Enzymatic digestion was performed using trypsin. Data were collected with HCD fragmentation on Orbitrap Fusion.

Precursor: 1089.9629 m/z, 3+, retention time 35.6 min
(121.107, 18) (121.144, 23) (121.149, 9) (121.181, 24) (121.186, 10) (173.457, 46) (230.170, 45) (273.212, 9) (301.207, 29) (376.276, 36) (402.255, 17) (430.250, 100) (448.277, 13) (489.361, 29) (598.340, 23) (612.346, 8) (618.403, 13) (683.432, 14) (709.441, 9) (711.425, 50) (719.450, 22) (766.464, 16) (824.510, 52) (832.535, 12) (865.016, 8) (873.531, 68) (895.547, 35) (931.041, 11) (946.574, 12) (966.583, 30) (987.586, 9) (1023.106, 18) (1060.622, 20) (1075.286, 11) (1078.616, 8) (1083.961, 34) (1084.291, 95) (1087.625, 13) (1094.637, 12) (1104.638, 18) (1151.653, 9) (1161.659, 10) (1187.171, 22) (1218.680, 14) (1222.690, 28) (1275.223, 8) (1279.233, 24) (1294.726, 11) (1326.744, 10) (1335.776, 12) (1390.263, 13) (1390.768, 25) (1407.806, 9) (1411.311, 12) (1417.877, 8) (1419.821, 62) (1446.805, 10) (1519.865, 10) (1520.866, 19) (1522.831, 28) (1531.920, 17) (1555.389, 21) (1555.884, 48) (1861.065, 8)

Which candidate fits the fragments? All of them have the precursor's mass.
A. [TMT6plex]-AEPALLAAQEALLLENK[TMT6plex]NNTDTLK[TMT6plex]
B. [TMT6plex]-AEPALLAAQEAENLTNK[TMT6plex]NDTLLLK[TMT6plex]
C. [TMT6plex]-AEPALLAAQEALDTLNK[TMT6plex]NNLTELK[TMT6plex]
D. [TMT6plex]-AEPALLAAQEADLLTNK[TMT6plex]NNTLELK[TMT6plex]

It is C, [TMT6plex]-AEPALLAAQEALDTLNK[TMT6plex]NNLTELK[TMT6plex].

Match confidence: high
Peak identities: 230.170 = cleaved tag, 273.212 = a1, 301.207 = b1, 376.276 = y1, 402.255 = a2, 430.250 = b2, 489.361 = y2, 598.340 = b4, 618.403 = y3, 683.432 = a5, 709.441 = y8++, 711.425 = b5, 719.450 = y4, 766.464 = y9++, 824.510 = b6, 832.535 = y5, 865.016 = y11-NH3++, 873.531 = y11++, 895.547 = b7, 931.041 = y12++, 946.574 = y6, 966.583 = b8, 987.586 = y13++, 1023.106 = y14++, 1060.622 = y7, 1078.616 = y15-H2O++, 1083.961 = parent-H2O+++, 1084.291 = parent-NH3+++, 1087.625 = y15++, 1094.637 = b9, 1104.638 = b17++, 1151.653 = y16++, 1161.659 = b18++, 1187.171 = y17++, 1218.680 = b19++, 1222.690 = y18++, 1275.223 = b20++, 1279.233 = y19++, 1294.726 = b11, 1335.776 = y20++, 1390.263 = b22++, 1390.768 = b12-NH3, 1407.806 = b12, 1411.311 = y22-NH3++, 1417.877 = y8, 1419.821 = y22++, 1446.805 = b23++, 1522.831 = b13, 1531.920 = y9, 1861.065 = y12